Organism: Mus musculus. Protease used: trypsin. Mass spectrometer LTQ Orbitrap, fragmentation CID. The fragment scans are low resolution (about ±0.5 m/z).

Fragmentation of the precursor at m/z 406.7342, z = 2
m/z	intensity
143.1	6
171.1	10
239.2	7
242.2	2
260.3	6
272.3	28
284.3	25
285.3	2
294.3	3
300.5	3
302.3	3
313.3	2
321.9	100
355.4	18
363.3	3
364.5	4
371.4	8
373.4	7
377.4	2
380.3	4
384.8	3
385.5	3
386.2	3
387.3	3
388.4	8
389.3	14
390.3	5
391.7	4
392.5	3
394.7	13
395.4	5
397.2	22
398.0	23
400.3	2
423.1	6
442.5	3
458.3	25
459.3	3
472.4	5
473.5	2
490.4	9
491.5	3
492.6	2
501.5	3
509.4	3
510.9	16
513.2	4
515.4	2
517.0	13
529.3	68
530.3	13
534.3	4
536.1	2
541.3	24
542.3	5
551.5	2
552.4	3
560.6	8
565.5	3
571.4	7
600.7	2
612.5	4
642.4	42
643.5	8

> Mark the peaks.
[(272.3, "y2+"), (458.3, "y3+"), (529.3, "y4+"), (642.4, "y5+"), (321.9, "y5++"), (171.1, "b2+"), (284.3, "b3+"), (355.4, "b4+"), (541.3, "b5+"), (143.1, "a2+"), (398.0, "precursor-H2O++"), (459.3, "y3+ M+1"), (530.3, "y4+ M+1"), (542.3, "b5+ M+1"), (643.5, "y5+ M+1")]

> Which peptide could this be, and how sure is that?
#1 GLLAE[Carbamidomethyl]PR - 90%

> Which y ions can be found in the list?
y2, y3, y4 and y5.

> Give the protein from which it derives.
Microtubule-associated protein 1A (Map1a, Q9QYR6), residues 544 to 550.

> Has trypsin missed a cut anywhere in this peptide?
None present.

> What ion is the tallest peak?
Ion y5++ is the peak at m/z 321.9: the last 5 residues (LAEPR), charge 2+.